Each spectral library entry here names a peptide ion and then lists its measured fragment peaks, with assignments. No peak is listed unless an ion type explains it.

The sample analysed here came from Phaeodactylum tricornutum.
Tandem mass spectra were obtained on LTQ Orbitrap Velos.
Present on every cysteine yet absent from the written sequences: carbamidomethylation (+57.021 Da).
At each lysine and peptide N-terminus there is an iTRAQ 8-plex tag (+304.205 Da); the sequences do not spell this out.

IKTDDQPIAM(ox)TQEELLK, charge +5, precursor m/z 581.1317
102.0546	83	immonium E
219.0798	50	AM(ox) internal
241.0820	64	EE-H2O internal
259.0937	56	EE internal
282.7029	68	y(2) 2+
305.2144	138	cleaved tag
359.1566	52	TQE internal
418.2951	71	b(1)
425.7999	199	b(2) 2+
451.3159	800	y(1)
476.3262	52	b(3) 2+
533.8361	144	b(4) 2+
564.3996	435	y(2)
591.3506	340	b(5) 2+
655.3806	999	b(6) 2+
677.4837	105	y(3)
703.9044	95	b(7) 2+
760.4493	256	b(8) 2+
795.9680	217	b(9) 2+
869.4832	118	b(10) 2+
869.9854	145	b(10) 2+ M+1
935.5704	57	y(5)
Conf.: high

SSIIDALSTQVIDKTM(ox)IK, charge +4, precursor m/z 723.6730
229.1182	171	ID internal
442.2671	346	TQVI internal
451.3141	579	y(1)
479.2726	130	b(2)
564.3989	273	y(2)
592.3555	570	b(3)
622.8921	175	y(5) 2+
680.4063	252	y(6) 2+
704.9500	149	y(7)-CH4SO 2+
705.4448	362	b(4)
736.9480	553	y(7) 2+
786.4818	451	y(8) 2+
820.4689	640	b(5)
850.5096	140	y(9) 2+
891.5049	999	b(6)
901.0360	137	y(10) 2+
912.5518	131	y(11)-CH4SO 2+
944.5527	330	y(11) 2+
1004.5901	393	b(7)
Conf.: high

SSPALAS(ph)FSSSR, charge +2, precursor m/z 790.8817
141.1021	162	PA-CO internal
158.0918	189	y(1)-NH3
169.0970	220	PA internal
175.1182	864	y(1)
245.1240	185	y(2)-NH3
256.1276	155	SPA internal
305.2100	189	cleaved tag
349.1799	140	y(3)
392.2400	518	b(1)
436.2147	221	y(4)
451.2747	214	a(2)
461.2652	238	b(2)-H2O
479.2716	284	b(2)
583.2863	269	y(5)
647.3646	266	b(4)
723.3359	295	y(7)-H3PO4
741.8939	181	parent-H3PO4 2+
760.4452	250	b(5)
836.4207	235	y(8)-H3PO4
907.4629	191	y(9)-H3PO4
1004.5129	999	y(10)-H3PO4
1091.5428	358	y(11)-H3PO4
Conf.: high

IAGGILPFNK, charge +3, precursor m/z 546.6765
217.1334	321	PF-CO internal
245.1283	142	PF internal
305.2156	48	cleaved tag
359.1710	53	PFN internal
390.2970	26	a(1)
396.7301	52	y(4)-NH3 2+
405.2428	401	y(4) 2+
418.2928	206	b(1)
451.3141	173	y(1)
461.7844	40	y(5) 2+
489.3297	95	b(2)
548.3315	54	y(2)-NH3
565.3573	471	y(2)
603.3732	999	b(4)
688.4623	320	a(5)
712.4264	308	y(3)
716.4575	983	b(5)
792.4528	24	y(4)-NH3
801.5458	37	a(6)
809.4790	684	y(4)
829.5417	391	b(6)
Conf.: high